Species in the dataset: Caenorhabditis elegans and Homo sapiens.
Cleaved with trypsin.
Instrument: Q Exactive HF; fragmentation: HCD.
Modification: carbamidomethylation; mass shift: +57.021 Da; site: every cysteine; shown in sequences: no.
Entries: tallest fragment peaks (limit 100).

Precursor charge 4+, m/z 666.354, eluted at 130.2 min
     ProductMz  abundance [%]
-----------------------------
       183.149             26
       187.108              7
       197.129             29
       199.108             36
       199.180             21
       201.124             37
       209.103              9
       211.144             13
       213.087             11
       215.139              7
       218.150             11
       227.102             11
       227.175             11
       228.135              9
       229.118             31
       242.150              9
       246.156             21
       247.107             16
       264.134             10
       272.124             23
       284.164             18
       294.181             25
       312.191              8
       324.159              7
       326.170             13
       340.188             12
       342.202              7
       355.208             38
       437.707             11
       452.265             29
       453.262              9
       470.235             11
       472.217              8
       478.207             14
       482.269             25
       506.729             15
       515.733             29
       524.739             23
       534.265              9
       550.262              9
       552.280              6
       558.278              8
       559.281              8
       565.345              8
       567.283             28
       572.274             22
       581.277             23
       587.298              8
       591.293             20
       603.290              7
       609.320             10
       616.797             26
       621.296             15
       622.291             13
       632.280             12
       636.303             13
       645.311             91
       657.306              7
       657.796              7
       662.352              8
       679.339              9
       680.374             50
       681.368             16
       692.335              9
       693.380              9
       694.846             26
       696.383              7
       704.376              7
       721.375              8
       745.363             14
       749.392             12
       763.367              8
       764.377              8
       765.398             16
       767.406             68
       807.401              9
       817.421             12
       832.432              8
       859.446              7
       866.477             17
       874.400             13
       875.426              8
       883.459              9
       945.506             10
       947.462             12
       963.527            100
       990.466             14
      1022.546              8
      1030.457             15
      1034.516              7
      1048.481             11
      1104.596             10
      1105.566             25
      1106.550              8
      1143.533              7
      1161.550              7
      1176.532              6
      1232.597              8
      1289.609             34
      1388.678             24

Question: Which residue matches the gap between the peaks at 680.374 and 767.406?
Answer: Gap: 87.032 | Match: serine (S) | Residue mass: 87.032

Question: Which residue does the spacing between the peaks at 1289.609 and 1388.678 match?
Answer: Subtraction gives 99.069, which matches the residue mass of valine (V) (99.068).

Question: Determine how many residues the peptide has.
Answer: Its length is 25 residues.

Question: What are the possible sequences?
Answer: IDEHHLESSLAGVPTLPVSPLDHAK
P(correct): 99%
Could also be: none close

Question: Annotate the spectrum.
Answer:
mz,ion
183.149,LP-CO internal
187.108,VS internal
197.129,VP internal
199.108,PT internal
201.124,a2
209.103,HA internal
211.144,LP internal
215.139,TL internal
218.150,y2
228.135,AGV internal
229.118,b2
242.150,LAG internal
294.181,PTL-H2O internal
312.191,PTL internal
326.170,PLD internal
355.208,y3
437.707,b7^2+
470.235,y4
472.217,b8-H2O^2+
482.269,y9^2+
515.733,b9-H2O^2+
524.739,b9^2+
534.265,PLDHA internal
567.283,b16^3+
572.274,b10-H2O^2+
581.277,b10^2+
609.320,y23^4+
616.797,b11^2+
632.280,b5
636.303,b12-H2O^2+
645.311,b12^2+
662.352,y6-H2O
680.374,y6
694.846,b13^2+
745.363,b6
749.392,y7-H2O
767.406,y7
866.477,y8
874.400,b7
945.506,y9-H2O
963.527,y9
1030.457,b9-H2O
1048.481,b9
1143.533,b10-H2O
1161.550,b10
1232.597,b11
1289.609,b12
1388.678,b13